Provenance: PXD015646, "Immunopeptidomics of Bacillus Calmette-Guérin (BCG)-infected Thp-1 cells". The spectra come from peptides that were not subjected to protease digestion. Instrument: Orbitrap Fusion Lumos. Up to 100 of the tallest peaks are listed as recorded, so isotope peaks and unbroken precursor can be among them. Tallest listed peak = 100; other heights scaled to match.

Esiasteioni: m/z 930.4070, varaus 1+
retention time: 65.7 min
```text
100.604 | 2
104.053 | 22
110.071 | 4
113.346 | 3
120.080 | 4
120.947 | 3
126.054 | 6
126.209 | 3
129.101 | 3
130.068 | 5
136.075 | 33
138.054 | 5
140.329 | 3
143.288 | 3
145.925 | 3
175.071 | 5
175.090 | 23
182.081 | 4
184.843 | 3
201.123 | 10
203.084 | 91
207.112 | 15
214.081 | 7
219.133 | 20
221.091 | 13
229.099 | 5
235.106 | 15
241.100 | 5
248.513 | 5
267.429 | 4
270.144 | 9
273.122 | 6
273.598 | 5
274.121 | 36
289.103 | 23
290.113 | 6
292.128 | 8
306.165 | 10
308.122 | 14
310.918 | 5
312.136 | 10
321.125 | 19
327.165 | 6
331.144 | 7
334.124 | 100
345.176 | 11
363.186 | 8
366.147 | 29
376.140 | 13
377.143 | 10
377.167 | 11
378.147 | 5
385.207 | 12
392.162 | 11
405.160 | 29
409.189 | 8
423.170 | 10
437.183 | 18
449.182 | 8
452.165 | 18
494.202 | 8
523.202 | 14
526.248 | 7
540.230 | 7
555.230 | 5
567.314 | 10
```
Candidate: MAMAYGSSL, probability 0.99
Elemental formula: C39H63N9O13S2
Theoretical neutral mass: 929.3987 Da
Intensity explained: 64%
Bonds covered: 6 of 8
Precursor neutral mass: 929.400 Da
Explained peaks: 334.12 -> b3 | 203.08 -> b2 | 274.12 -> int AMA | 136.08 -> immonium Y | 405.16 -> b4 | 366.15 -> int MAY | 175.09 -> a2 | 104.05 -> immonium M | 219.13 -> y2 | 437.18 -> int AMAY | 207.11 -> int AY-CO | 235.11 -> int AY | 308.12 -> int YGS | 221.09 -> int YG | 345.18 -> y4-H2O | 377.17 -> a4 | 423.17 -> int MAYG | 201.12 -> y2-H2O | 306.17 -> y3 | 292.13 -> int AYG | 363.19 -> y4 | 526.25 -> y5 | 290.11 -> int YGS-H2O | 175.07 -> int SS